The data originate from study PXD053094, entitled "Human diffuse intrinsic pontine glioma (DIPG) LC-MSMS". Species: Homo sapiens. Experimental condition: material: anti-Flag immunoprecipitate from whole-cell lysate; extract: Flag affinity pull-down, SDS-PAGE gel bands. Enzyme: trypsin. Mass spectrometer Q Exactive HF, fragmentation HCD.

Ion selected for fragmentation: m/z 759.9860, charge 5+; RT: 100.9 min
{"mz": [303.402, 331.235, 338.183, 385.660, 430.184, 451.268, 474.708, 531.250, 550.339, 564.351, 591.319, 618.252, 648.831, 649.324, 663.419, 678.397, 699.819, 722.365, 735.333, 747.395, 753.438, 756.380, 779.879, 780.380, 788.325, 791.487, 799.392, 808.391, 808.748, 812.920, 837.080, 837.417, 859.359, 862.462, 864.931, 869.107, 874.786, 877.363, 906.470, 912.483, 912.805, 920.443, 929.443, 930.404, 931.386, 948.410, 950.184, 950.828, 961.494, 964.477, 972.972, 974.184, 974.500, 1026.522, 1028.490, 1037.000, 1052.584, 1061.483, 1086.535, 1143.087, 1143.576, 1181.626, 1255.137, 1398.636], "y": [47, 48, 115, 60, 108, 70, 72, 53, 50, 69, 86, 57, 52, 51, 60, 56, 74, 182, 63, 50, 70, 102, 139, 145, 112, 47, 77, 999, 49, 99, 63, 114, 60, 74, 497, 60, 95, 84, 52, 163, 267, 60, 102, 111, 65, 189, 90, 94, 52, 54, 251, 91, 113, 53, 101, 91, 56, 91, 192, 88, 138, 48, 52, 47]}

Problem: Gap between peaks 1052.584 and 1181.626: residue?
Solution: Measured gap 129.042 versus residue mass 129.043: a match to glutamate (E).

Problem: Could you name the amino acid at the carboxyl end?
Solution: Lysine (K)

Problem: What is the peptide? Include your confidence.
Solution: LTC[Propionamide]NDTSAALLISHIVQSEIGDFDEALDREHLAK
Confidence: 99%

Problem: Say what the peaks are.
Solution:
331.235 → y3
753.438 → y6
1052.584 → y9
1181.626 → y10
591.319 → y10++
648.831 → y11++
722.365 → y12++
779.879 → y13++
808.391 → y14++
864.931 → y15++
929.443 → y16++
972.972 → y17++
1037.000 → y18++
1086.535 → y19++
1143.087 → y20++
1255.137 → y22++
837.080 → y22+++
874.786 → y23+++
912.483 → y24+++
1026.522 → y28+++
618.252 → b5
877.363 → b8
948.410 → b9
1061.483 → b10
756.380 → b14++
812.920 → b15++
862.462 → b16++
451.268 → y4-NH3
799.392 → y14-H2O++
920.443 → y16-H2O++
1028.490 → y18-NH3++
788.325 → b7-H2O
859.359 → b8-H2O
930.404 → b9-H2O
931.386 → b9-NH3
961.494 → b18-NH3++
338.183 → internal ISH
780.380 → y13++ iso1
837.417 → y22+++ iso1

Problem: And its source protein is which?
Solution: FERM, ARHGEF and pleckstrin domain-containing protein 1 (FARP1, Q9Y4F1), residues 149 to 182.